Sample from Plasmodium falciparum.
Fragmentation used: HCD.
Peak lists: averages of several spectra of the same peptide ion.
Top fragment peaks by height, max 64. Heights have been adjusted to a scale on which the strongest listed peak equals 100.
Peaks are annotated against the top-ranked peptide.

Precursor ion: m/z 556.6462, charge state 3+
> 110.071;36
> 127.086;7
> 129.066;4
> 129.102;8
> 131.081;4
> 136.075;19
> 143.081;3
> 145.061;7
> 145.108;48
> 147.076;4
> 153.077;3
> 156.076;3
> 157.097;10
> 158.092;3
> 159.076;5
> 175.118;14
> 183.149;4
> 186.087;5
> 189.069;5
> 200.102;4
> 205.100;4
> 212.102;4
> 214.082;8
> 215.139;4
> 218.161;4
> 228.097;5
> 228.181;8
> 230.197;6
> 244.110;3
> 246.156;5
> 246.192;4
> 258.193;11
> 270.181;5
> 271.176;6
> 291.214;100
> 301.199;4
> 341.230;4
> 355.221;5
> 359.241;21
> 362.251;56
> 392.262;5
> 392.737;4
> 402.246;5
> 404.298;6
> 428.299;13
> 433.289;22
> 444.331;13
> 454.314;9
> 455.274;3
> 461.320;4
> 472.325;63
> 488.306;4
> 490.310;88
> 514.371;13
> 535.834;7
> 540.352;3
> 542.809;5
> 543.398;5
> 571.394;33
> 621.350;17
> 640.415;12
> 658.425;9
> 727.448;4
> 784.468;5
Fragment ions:
y1 +K(+144.10)	291.214
y2 +A	362.251
y3 +A	433.289
y4 +G	490.310
y5 +M	621.350
b1 +(+144.10)-I	258.193
b2 +T	359.241
b3 +L	472.325
b4 +V	571.394
b5 +S	658.425
b2-H2O	341.230
b3-H2O	454.314
b5-H2O	640.415
b6-H2O	727.448
b7-H2O	784.468
a1	230.197
a3	444.331
a4	543.398
int GA	129.066
int GT-CO	131.081
int AA	143.081
int SG	145.061
int GT	159.076
int MG	189.069
int GAA	200.102
int TL	215.139
intact tag	145.108
Hits:
  (+144.10)-ITLVSSGSGTMGAAK(+144.10), 0.99
PTMs: an iTRAQ 4-plex tag on the N-terminus and an iTRAQ 4-plex tag on K15
Elemental formula: C65[13C]6H126N18[15N]2O23S
Monoisotopic mass: 1666.9167 Da
Explained intensity: 69%
Order not fixed by the main ion series: S6-T10